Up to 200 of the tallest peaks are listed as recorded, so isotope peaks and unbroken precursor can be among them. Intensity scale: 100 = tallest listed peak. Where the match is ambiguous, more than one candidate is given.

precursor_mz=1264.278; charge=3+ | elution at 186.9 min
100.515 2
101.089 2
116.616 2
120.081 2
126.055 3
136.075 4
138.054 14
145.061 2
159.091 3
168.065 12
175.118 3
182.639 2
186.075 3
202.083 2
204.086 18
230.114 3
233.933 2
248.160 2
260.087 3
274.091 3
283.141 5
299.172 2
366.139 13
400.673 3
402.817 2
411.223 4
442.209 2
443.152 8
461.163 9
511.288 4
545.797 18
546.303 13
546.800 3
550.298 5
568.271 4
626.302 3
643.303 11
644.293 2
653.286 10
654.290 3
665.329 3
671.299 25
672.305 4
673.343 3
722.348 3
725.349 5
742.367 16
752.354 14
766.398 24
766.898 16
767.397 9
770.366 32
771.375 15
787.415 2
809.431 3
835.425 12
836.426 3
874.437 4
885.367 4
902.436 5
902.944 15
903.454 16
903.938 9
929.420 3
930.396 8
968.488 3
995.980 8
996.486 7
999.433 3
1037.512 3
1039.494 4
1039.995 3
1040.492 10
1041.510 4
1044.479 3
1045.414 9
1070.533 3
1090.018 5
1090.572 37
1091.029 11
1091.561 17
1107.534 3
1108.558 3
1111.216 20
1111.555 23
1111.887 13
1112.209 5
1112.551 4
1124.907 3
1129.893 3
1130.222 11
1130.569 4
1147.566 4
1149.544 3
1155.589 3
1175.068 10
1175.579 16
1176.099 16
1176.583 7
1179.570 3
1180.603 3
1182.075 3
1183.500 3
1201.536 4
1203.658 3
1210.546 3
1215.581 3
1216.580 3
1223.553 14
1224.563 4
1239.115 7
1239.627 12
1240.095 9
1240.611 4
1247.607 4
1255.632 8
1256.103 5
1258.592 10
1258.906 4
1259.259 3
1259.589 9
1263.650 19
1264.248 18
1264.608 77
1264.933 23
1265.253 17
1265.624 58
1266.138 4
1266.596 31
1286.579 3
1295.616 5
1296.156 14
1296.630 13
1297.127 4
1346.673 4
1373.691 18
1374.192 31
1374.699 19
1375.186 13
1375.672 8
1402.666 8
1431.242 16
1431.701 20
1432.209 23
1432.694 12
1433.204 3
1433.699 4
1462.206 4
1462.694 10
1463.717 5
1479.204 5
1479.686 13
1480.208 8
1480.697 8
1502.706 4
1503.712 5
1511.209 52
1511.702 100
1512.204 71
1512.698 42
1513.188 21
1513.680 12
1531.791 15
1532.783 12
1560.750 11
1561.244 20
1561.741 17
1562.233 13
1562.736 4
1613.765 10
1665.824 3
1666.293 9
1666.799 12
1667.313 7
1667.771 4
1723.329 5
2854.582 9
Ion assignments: 248.160 y2 +TK, 411.223 y3 +Y, 1090.572 y9, 545.797 y9++, 1203.658 y10 +L, 1531.791 y13 +PC(+57.02)A, 766.398 y13++, 874.437 y15++ +SE, 902.944 y16++ +G, 995.980 y17++ +W, 1039.494 y18++ +S, 1090.018 y19++ +T, 1175.068 y21++ +GI, 1239.115 y22++ +Q, 1373.691 y25++ +GVL, 1511.209 y27++ +C(+57.02)N(+0.98), 1560.750 y28++ +V, 1665.824 y30++ +PL, 145.061 b2 +SG, 260.087 b3 +D, 461.163 b6 +SGG, 671.299 b8 +PL, 770.366 b9 +V, 930.396 b10 +C(+57.02), 1045.414 b11 +N(+0.98), 1502.706 y27-NH3++, 443.152 b6-H2O, 653.286 b8-H2O, 752.354 b9-H2O, 1183.500 b13-H2O, 643.303 a8, 742.367 a9, 1258.592 prec-NH3+++, 202.083 int. SGG, 299.172 int. LQG, 442.209 int. PC(+57.02)AL, 136.075 Y immonium, 159.091 W immonium, 546.303 y9++ isotope, 546.800 y9++ 2nd isotope, 654.290 b8-H2O isotope, 672.305 b8 isotope, 766.898 y13++ isotope, 767.397 y13++ 2nd isotope, 771.375 b9 isotope, 996.486 y17++ isotope, 1039.995 y18++ isotope, 1175.579 y21++ isotope, 1239.627 y22++ isotope, 1374.192 y25++ isotope, 1374.699 y25++ 2nd isotope, 1511.702 y27++ isotope, 1512.204 y27++ 2nd isotope, 1512.698 y27++ 3rd isotope, 1532.783 y13 isotope, 1561.244 y28++ isotope, 1561.741 y28++ 2nd isotope, 1562.233 y28++ 3rd isotope
Suggested sequence: SGDSGGPLVC(+57.02)N(+0.98)GVLQGITSWGSEPC(+57.02)ALPERPSLYTK, 0.90
Formula: C163H256N44O56S2; Explained intensity: 46%; Backbone bonds with an ion: 19 of 35; Protein's organism: Homo sapiens; Precursor neutral mass: 3789.812 Da

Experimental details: Species sampled: Homo sapiens. Experimental condition: material: prostate tissue (FFPE radical prostatectomy); extract: whole cell protein extract, SAX fractionated; method: Super-SILAC spike-in reference, Q Exactive. Peptides were fragmented with HCD.